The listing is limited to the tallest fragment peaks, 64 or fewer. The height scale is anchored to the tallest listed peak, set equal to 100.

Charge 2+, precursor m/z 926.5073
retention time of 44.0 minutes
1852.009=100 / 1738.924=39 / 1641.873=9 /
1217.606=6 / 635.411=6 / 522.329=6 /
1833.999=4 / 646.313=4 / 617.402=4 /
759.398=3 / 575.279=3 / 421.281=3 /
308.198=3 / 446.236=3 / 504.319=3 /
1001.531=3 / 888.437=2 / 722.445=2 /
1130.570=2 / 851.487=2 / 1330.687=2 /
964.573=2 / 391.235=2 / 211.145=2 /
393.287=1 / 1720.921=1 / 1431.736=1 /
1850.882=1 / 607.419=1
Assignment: LPPLTISELEIAEAEAR
Reliability: confident
Modifications: none
Elemental formula: C82H138N20O28
Calculated monoisotopic mass: 1850.9989 Da
Error: +0.6 ppm
Intensity explained: 97%
Taxon: Caulobacter vibrioides
Annotated peaks:
y4 446.236
y5 +E 575.279
y6 +A 646.313
y7 +I 759.398
y8 +E 888.437
y9 +L 1001.531
y10 +E 1130.570
y11 +S 1217.606
y12 +I 1330.687
y13 +T 1431.736
y15 +PL 1641.873
y16 +P 1738.924
b2 +LP 211.145
b3 +P 308.198
b4 +L 421.281
b5 +T 522.329
b6 +I 635.411
b7 +S 722.445
b8 +E 851.487
b9 +L 964.573
y16-H2O 1720.921
b5-H2O 504.319
b6-H2O 617.402
a4 393.287
a6 607.419
precursor 1852.009

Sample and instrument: The origin of the sample is Caulobacter vibrioides NA1000. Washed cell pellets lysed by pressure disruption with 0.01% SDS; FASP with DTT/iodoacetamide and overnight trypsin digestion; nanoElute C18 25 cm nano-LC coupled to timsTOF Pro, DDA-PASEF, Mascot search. Experimental condition: strain: NA1000; material: whole cells. Protease used: trypsin. Which instrument? timsTOF Pro.